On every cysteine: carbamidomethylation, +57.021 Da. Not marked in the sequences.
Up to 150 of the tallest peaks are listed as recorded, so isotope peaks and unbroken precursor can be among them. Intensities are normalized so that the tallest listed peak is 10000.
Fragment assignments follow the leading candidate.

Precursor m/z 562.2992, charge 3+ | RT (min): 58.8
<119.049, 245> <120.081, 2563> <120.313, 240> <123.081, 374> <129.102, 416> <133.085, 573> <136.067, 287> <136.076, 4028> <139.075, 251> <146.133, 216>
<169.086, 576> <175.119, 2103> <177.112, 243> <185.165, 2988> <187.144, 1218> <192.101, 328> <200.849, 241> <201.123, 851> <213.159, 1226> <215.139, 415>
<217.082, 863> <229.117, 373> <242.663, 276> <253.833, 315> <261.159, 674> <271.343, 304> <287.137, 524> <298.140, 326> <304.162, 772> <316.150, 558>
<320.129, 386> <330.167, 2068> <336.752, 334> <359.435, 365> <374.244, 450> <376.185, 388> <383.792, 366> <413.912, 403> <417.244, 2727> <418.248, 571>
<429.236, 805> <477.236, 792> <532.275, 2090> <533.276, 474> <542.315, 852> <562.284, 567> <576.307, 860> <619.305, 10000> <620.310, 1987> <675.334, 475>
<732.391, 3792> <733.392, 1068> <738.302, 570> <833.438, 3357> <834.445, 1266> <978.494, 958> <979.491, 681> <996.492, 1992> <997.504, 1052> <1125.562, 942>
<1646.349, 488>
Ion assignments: y1 = 175.12 | y2 = 304.16 | y3 = 417.24 | y4 = 532.28 | y5 = 619.31 | y6 = 732.39 | y7 = 833.44 | y8 = 996.49 | b2 = 213.16 | b4 = 429.24 | b5 = 542.32 | y2-NH3 = 287.14 | y8-H2O = 978.49 | y9-H2O = 1125.56 | a2 = 185.17 | int. TI-CO = 187.14 | int. VT = 201.12 | int. TI = 215.14 | int. TD = 217.08 | int. DL = 229.12 | int. LF = 261.16 | int. VTD-H2O = 298.14 | int. VTD = 316.15 | int. TDL = 330.17 | int. DLF = 376.19 | int. TDLF = 477.24 | immonium F = 120.08 | immonium Y = 136.08 | y3+i = 418.25 | y4+i = 533.28 | y5+i = 620.31 | y6+i = 733.39 | y7+i = 834.45 | y8-H2O+i = 979.49 | y8+i = 997.50
Suggested sequence: IVTDLFYTISDIER
Confidence in the match: firm
Mods: none; Formula: C77H121N17O25; Bonds covered: 11 of 13; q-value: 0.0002; Protein match: Na/Pi-cotransporter II-like protein (ANACAC_02645, B0MGD4); Neutral mass: 1683.876 Da; Stretches of unproven order: I1-V2, T3-D4

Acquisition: Species listed for the study: Anaerostipes caccae and Pseudoramibacter alactolyticus. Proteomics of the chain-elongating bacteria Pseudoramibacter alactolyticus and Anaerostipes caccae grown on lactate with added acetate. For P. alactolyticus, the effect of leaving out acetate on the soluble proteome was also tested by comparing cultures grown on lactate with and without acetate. Conditions of this sample: material: cells; time: mid-exponential phase. Protease: trypsin. Fragmentation by HCD; spectra measured on Q Exactive.